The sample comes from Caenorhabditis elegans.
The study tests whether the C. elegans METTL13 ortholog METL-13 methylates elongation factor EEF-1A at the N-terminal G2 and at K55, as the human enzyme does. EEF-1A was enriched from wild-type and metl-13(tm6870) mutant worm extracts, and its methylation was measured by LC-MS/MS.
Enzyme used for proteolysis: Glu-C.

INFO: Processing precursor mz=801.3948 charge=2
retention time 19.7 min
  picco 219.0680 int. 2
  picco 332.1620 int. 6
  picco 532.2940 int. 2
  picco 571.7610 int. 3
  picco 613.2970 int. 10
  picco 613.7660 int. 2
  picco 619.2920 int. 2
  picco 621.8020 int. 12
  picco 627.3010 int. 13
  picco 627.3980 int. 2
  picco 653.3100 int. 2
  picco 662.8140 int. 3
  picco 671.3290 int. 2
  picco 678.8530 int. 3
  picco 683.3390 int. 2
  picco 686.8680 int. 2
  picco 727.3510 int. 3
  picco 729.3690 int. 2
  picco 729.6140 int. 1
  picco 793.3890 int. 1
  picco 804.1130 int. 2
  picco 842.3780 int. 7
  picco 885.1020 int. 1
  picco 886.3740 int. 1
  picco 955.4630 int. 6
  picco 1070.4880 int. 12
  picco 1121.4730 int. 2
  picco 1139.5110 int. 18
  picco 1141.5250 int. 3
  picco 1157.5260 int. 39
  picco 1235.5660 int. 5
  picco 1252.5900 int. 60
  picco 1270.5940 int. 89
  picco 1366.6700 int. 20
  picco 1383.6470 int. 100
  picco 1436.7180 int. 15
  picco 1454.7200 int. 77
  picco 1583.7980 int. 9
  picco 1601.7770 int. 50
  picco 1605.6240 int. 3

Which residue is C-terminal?
It is glutamate (E).

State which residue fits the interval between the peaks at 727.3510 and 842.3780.
Gap: 115.0270 | Match: aspartate (D) | Residue mass: 115.0269

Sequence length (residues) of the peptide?
Length: 14 residues.

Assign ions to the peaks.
{"y5+": 532.2940, "y12++": 686.8680, "b6+": 727.3510, "b7+": 842.3780, "b8+": 955.4630, "b9+": 1070.4880, "b10+": 1157.5260, "b11+": 1270.5940, "b13+": 1454.7200, "b10-H2O+": 1139.5110, "b11-H2O+": 1252.5900, "b11-NH3++": 627.3010, "b12-NH3+": 1366.6700, "b12-H2O++": 683.3390, "b13-H2O+": 1436.7180, "prec+": 1601.7770}

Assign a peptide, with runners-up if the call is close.
DNNRNLDLDSIIAE
Estimated probability: 99%
Close rivals: none